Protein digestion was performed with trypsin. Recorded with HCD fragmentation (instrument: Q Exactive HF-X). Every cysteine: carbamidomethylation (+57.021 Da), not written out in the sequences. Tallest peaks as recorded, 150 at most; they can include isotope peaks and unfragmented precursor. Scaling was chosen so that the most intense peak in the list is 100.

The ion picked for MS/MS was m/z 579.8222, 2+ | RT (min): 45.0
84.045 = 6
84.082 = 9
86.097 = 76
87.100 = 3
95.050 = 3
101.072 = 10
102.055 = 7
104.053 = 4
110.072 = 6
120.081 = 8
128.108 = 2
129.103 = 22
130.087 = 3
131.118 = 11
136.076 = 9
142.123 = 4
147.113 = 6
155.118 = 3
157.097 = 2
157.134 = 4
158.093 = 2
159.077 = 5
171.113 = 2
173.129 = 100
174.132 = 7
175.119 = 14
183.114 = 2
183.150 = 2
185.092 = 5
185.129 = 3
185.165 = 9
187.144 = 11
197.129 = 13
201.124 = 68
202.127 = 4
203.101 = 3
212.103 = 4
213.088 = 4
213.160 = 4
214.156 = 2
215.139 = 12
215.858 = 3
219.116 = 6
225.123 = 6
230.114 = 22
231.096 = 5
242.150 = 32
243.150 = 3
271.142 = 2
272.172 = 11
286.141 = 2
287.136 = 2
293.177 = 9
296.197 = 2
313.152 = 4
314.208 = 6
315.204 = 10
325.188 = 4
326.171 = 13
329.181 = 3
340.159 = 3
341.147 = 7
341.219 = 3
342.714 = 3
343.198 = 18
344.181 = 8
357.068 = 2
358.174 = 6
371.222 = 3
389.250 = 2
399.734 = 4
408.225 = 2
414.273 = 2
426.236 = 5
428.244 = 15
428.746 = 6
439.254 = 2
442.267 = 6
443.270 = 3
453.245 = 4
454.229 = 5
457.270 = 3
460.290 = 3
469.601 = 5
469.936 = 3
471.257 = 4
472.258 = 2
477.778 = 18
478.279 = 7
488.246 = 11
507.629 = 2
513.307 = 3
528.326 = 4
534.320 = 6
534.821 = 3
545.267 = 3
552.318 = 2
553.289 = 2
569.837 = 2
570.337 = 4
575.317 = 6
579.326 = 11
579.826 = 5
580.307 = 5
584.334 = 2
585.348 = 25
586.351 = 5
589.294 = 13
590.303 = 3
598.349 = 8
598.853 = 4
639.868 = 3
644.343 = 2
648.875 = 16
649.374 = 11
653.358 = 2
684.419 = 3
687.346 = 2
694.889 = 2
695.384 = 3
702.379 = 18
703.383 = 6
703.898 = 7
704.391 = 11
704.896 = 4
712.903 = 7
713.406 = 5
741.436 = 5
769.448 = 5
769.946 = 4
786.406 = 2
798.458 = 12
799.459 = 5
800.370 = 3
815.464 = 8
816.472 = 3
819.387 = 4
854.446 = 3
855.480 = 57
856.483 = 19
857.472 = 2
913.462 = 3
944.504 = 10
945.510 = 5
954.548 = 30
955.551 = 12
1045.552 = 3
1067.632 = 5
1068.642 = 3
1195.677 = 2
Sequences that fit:
  ITEIITPSER | 99%
Modifications: none | Formula: C50H87N13O18 | Monoisotopic mass: 1157.6292 Da | Error: +0.6 ppm | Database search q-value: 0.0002 | Order taken from the database: P7-S8
Marked peaks: 175.119 = y1; 488.246 = y4; 589.294 = y5; 702.379 = y6; 815.464 = y7; 944.504 = y8; 1045.552 = y9; 215.139 = b2; 344.181 = b3; 457.270 = b4; 855.480 = b8; 158.093 = y1-NH3; 287.136 = y2-NH3; 197.129 = b2-H2O; 326.171 = b3-H2O; 439.254 = b4-H2O; 187.144 = a2; 286.141 = internal TPS; 84.045 = imm E-H2O; 86.097 = imm L/I; 102.055 = imm E; 87.100 = imm L/I isotope; 703.383 = y6 isotope; 816.472 = y7 isotope; 856.483 = b8 isotope; 945.510 = y8 isotope
Likely also present: TVIQTGAIVGGGVGGAKPR, 3+, precursor 580.00. Ions: 201.124 = b2; 272.172 = y2; 314.208 = b3; 442.267 = b4; 528.326 = y5; 585.348 = y6; 684.419 = y7; 741.436 = y8; 798.458 = y9; 954.548 = y11; 1067.632 = y12